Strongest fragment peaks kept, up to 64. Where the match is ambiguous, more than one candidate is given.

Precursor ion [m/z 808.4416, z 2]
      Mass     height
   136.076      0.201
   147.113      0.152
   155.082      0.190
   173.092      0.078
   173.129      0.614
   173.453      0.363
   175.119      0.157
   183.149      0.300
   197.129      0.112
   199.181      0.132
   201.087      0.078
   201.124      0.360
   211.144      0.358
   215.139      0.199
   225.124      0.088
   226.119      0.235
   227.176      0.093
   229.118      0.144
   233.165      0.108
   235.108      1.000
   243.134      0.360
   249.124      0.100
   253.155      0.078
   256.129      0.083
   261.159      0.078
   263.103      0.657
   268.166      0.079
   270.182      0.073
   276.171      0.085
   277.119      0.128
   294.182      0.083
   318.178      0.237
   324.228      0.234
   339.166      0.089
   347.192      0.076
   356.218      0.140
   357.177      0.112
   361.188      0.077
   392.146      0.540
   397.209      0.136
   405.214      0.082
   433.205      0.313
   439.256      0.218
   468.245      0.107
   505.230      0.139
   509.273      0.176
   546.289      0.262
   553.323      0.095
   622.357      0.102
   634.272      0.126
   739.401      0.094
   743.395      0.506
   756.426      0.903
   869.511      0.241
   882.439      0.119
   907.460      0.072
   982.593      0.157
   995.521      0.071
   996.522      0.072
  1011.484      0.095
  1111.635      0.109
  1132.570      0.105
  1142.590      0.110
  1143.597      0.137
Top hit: DFELELLPIIDGNK
Estimated confidence: 0.90
Modifications: none
Molecular formula: C74H118N16O24
Monoisotopic mass: 1614.8505 Da
Explained intensity: 44%
Backbone bonds with an ion: 11 of 13
Protein match: site-specific DNA-methyltransferase (adenine-specific) (HMPREF0397_1795, D5RF10)
Residues: 172-185
Neutral mass: 1614.869 Da
Stretches of unproven order: D1-F2, P8-I9
Interpreted peaks: 235.108 is a2; 756.426 is y7; 263.103 is b2; 392.146 is b3; 433.205 is y4; 546.289 is y5; 869.511 is y8; 318.178 is y3; 324.228 is int(LLP); 439.256 is int(PIID); 982.593 is y9; 147.113 is y1; 356.218 is int(LEL); 505.230 is b4; 634.272 is b5; 1111.635 is y10; 739.401 is y7-NH3; 261.159 is y2

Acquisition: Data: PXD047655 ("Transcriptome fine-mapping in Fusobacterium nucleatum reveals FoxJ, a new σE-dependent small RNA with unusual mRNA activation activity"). Sample origin: Fusobacterium nucleatum subsp. nucleatum ATCC 23726. Recorded for this sample: strain: ATCC 23726; material: cells; genome: NZ_CP028109.1. Protease: trypsin. The peptide ions were fragmented by HCD; the mass spectrometer was Orbitrap Fusion.